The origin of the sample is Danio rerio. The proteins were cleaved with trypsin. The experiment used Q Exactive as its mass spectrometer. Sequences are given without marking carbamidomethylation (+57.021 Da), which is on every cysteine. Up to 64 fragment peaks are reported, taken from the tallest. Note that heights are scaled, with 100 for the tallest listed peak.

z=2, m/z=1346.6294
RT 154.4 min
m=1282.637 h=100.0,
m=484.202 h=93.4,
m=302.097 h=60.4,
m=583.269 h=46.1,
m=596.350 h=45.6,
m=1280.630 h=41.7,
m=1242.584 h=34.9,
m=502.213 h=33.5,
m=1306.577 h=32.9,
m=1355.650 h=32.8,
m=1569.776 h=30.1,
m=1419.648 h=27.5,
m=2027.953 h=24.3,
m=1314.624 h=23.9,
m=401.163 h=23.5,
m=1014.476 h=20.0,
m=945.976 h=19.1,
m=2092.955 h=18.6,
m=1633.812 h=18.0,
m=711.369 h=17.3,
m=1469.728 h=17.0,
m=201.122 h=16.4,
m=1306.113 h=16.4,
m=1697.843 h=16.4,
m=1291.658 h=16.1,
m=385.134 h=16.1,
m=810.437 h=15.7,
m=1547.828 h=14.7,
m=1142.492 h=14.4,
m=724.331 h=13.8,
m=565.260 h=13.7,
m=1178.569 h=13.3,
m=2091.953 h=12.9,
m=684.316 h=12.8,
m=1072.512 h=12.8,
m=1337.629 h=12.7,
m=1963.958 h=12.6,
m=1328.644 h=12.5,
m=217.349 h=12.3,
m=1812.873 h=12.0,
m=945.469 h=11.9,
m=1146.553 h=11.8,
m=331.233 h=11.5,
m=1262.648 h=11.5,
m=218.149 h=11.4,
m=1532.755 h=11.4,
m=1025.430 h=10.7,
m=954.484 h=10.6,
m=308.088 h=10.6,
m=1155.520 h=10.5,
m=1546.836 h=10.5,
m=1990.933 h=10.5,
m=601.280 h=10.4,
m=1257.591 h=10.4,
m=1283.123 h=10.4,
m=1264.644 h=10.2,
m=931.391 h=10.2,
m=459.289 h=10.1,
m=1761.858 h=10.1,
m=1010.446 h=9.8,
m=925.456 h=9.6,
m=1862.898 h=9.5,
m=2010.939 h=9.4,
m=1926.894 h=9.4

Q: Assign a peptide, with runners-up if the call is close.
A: DGEVTVTNDGATILSM[+15.9949]M[+15.9949]DVDHQIAK [0.99]

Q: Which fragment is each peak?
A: {"y2-17": 201.122, "y2": 218.149, "b3": 302.097, "y3": 331.233, "b4": 401.163, "y4": 459.289, "b5-18": 484.202, "b5": 502.213, "b6-18": 583.269, "y5": 596.350, "b6": 601.280, "b7-18": 684.316, "y6": 711.369, "y7": 810.437, "y8": 925.456, "b9": 931.391, "y9": 1072.512, "b12-18": 1142.492, "y21(2+)": 1146.553, "y11": 1306.577, "precursor-64(2+)": 1314.624, "precursor-18(2+)": 1337.629, "y12-64": 1355.650, "y12": 1419.648, "y13": 1532.755, "y14": 1633.812, "y16-64": 1697.843, "y16": 1761.858, "y17-64": 1812.873, "y18": 1990.933, "y19-64": 2027.953, "y19": 2091.953, "y19 13C": 2092.955}